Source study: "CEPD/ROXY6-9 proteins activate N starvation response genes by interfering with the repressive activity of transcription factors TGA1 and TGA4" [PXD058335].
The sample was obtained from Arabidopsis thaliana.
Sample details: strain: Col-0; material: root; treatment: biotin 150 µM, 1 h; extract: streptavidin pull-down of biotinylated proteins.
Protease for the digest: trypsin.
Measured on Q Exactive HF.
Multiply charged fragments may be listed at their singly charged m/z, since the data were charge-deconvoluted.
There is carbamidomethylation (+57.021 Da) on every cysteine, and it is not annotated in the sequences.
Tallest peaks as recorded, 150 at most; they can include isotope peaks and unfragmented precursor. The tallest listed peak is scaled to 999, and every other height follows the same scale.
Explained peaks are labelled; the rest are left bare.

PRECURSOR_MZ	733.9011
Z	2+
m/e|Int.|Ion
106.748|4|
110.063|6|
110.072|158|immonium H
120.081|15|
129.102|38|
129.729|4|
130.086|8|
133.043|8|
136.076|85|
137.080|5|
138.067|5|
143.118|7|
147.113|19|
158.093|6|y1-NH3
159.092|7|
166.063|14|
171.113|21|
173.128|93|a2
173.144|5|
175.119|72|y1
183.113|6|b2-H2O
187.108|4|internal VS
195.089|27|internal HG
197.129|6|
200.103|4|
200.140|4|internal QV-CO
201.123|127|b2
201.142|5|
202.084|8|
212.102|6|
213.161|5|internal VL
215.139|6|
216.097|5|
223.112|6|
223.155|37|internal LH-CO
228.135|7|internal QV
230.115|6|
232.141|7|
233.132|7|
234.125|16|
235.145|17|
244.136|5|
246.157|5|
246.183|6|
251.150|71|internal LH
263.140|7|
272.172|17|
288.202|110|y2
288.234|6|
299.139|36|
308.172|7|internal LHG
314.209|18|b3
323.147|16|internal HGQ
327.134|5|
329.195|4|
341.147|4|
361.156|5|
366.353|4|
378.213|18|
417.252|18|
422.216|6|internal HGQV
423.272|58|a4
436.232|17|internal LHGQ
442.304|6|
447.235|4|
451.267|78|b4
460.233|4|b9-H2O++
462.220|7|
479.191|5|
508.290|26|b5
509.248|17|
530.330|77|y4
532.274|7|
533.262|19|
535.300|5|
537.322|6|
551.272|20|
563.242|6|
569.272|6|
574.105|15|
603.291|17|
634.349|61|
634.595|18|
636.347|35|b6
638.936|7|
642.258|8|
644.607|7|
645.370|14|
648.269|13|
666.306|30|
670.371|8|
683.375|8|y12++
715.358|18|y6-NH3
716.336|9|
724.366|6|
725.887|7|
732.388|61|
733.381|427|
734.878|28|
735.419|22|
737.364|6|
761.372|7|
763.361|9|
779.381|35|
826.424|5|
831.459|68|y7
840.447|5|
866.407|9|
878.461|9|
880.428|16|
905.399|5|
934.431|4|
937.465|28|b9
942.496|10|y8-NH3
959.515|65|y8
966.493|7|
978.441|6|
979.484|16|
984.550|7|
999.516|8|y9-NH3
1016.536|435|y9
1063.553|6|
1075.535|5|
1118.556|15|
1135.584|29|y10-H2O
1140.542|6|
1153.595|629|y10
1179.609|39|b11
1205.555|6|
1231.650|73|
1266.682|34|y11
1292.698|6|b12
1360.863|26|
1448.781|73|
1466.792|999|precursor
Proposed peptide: TVLHGQVSDIELR
Est. probability: 0.99
Modifications: none
Formula: C63H107N19O21
Calculated mass: 1465.7889 Da
Mass error: -0.8 ppm
Bonds covered: 9 of 12
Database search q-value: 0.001
Precursor neutral mass: 1465.788 Da
Residues whose order the peaks leave open: V7-D9, I10-E11